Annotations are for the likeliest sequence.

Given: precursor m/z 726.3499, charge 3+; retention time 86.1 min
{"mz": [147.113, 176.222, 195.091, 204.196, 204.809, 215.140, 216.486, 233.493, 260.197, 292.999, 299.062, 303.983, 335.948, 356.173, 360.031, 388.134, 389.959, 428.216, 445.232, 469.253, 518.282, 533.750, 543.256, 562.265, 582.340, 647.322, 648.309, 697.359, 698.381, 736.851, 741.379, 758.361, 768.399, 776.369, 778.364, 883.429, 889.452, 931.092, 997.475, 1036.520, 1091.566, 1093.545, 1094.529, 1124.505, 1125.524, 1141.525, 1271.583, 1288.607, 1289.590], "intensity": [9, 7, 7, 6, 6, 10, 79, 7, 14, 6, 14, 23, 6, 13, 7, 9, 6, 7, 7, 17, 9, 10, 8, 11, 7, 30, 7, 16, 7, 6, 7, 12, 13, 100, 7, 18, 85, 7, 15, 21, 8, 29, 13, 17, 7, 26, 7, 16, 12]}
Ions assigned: 147.113 -> y1; 260.197 -> y2; 518.282 -> y4; 647.322 -> y5; 776.369 -> y6; 889.452 -> y7; 445.232 -> y7(2+); 1036.520 -> y8; 1093.545 -> y9; 356.173 -> b3; 469.253 -> b4; 582.340 -> b5; 697.359 -> b6; 768.399 -> b7; 883.429 -> b8; 997.475 -> b9; 1141.525 -> b11; 1288.607 -> b12; 758.361 -> y6-H2O; 533.750 -> b10-H2O(2+); 1124.505 -> b11-NH3; 562.265 -> b11-H2O(2+); 1271.583 -> b12-NH3; 388.134 -> int(EEE)
Match: AFHLLDADNSGFIEEEELK - high, 99%
PTMs: none
Chemical formula: C97H145N23O34
Calculated mass: 2176.0324 Da
Explained intensity: 65%
Observed mass: 2176.028 Da
Order not shown by the fragments: A1-H3

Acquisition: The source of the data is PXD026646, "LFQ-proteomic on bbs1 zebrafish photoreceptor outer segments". Species of origin: Danio rerio. The sample: material: photoreceptor outer segments (retina); genotype: bbs1 knockout; time: adult, 5 months; extract: sucrose gradient enriched outer segments. Proteins were cut into peptides with trypsin. Mass spectrometer Q Exactive HF, fragmentation HCD.